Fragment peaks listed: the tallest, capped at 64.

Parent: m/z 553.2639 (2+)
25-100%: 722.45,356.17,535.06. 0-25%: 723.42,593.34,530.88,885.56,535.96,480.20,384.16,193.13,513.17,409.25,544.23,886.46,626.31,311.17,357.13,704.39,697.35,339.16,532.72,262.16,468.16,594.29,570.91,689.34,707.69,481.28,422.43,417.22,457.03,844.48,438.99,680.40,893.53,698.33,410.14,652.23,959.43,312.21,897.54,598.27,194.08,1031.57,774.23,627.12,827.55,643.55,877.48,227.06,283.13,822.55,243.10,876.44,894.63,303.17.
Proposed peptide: (+57.02)-YYELAFDK - medium, 80%
Peaks accounted for:
* 262.16 = y2
* 409.25 = y3
* 480.20 = y4
* 593.34 = y5
* 722.45 = y6
* 885.56 = y7
* 384.16 = b2
* 513.17 = b3
* 626.31 = b4
* 697.35 = b5
* 844.48 = b6
* 959.43 = b7
* 704.39 = y6-H2O
* 193.13 = a1
* 356.17 = a2
* 544.23 = p-H2O^2
* 410.14 = y3 M+1
* 481.28 = y4 M+1
* 594.29 = y5 M+1
* 627.12 = b4 M+1
* 698.33 = b5 M+1
* 723.42 = y6 M+1
* 886.46 = y7 M+1

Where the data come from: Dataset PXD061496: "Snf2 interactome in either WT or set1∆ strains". The biological material was derived from Saccharomyces cerevisiae. The sample: material: Snf2-GFP affinity purification; extract: GFP nanobody pull-down, in-gel trypsin digest. enzyme=trypsin. Which instrument? Orbitrap Fusion. The fragment scans are low resolution (about ±0.5 m/z).